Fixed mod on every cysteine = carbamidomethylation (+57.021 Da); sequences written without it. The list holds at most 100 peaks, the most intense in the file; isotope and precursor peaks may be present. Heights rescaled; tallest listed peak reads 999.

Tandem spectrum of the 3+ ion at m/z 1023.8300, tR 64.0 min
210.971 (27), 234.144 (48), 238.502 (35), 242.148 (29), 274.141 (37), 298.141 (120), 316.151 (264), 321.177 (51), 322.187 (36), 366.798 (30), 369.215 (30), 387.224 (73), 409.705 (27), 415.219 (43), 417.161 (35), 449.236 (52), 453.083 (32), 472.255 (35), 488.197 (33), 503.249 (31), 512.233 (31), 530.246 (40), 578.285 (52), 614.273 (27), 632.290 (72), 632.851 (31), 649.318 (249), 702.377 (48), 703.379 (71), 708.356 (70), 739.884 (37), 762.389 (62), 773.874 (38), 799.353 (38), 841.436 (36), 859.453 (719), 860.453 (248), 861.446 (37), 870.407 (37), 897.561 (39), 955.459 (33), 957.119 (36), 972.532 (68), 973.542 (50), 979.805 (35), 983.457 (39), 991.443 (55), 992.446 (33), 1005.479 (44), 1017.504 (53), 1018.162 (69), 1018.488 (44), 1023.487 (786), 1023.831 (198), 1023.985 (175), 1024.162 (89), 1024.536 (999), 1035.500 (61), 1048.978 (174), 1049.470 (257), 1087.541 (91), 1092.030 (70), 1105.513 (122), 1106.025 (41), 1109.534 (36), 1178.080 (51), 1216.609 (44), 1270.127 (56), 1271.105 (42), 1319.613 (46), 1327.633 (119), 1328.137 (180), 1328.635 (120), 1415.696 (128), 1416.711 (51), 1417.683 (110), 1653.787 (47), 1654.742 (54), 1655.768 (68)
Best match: LSDVDANTAIKHEEQSNEDIPIAEQSSK via the M+1 peak (90%)
Chemical formula: C127H206N36O52
Monoisotopic mass: 3067.4582 Da
Explained intensity: 46%
Protein match: TP53-binding protein 1 (TP53BP1, Q12888)
Protein positions: 207-234
Taxon: Homo sapiens
Measured neutral mass: 3068.468 Da (M+1 peak)
Explained peaks: 234.14: y2; 298.14: b3-H2O; 316.15: b3; 321.18: y3; 387.22: a4; 415.22: b4; 417.16: SDVD internal; 449.24: y4; 512.23: b5-H2O; 530.25: b5; 578.29: y5; 632.29: y6-NH3; 649.32: y6; 799.35: b8-NH3; 841.44: y8-H2O; 859.45: y8; 860.45: y8 isotope; 972.53: y9; 973.54: y9 isotope; 983.46: b10-NH3; 1017.50: precursor-H2O+++; 1048.98: b19++; 1049.47: b19++ isotope; 1105.51: b20++; 1106.03: b20++ isotope; 1216.61: y11; 1270.13: y23++; 1327.63: y24++; 1328.14: y24++ isotope; 1328.64: y24++ 2nd isotope; 1417.68: y13

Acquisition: Taxonomy: Homo sapiens. The proteins had been digested by trypsin. Fragmentation used: HCD.